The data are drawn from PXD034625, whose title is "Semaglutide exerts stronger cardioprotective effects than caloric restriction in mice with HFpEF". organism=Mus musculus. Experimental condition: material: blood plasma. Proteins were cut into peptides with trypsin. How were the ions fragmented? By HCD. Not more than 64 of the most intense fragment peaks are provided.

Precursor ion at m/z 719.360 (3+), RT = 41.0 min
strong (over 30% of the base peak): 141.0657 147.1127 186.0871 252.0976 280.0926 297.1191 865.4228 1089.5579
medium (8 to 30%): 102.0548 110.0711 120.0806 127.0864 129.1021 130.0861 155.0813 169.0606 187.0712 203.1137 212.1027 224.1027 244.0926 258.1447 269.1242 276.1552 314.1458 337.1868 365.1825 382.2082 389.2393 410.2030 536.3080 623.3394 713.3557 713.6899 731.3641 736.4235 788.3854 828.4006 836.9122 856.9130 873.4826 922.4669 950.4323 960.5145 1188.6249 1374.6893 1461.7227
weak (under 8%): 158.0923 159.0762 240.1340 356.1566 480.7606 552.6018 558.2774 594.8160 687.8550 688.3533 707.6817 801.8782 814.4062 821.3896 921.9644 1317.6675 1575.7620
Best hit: [Carbamidomethyl]-QQLGPNSGEVESHLSFLEK 80%; alternatively other 20%
Precursor neutral mass: 2155.058 Da
Annotation:
- y1, 147.1127
- y2, 276.1552
- y3, 389.2393
- y4, 536.3080
- y5, 623.3394
- y6, 736.4235
- y7, 873.4826
- y8, 960.5145
- y8++, 480.7606
- y9, 1089.5579
- y10, 1188.6249
- y10++, 594.8160
- y11, 1317.6675
- y12, 1374.6893
- y12++, 687.8550
- y13, 1461.7227
- y13++, 731.3641
- y14, 1575.7620
- y14++, 788.3854
- y15++, 836.9122
- y16++, 865.4228
- y17++, 921.9644
- b1, 186.0871
- b2, 314.1458
- y1-H2O, 129.1021
- y1-NH3, 130.0861
- y2-H2O, 258.1447
- y15-NH3++, 828.4006
- y16-NH3++, 856.9130
- b2-NH3, 297.1191
- b3-NH3, 410.2030
- b8-H2O, 821.3896
- b9-H2O, 950.4323
- b15-H2O++, 801.8782
- a1, 158.0923
- parent-H2O+++, 713.3557
- parent-NH3+++, 713.6899
- int GP-CO, 127.0864
- int GP, 155.0813
- int GE-CO, 159.0762
- int GE-H2O, 169.0606
- int GE, 187.0712
- int PN, 212.1027
- int GPN, 269.1242
- int GPNS, 356.1566
- int LGPN, 382.2082
- imm. E, 102.0548
- imm. H, 110.0711
- imm. F, 120.0806
- y12++ isotope, 688.3533
- y17++ isotope, 922.4669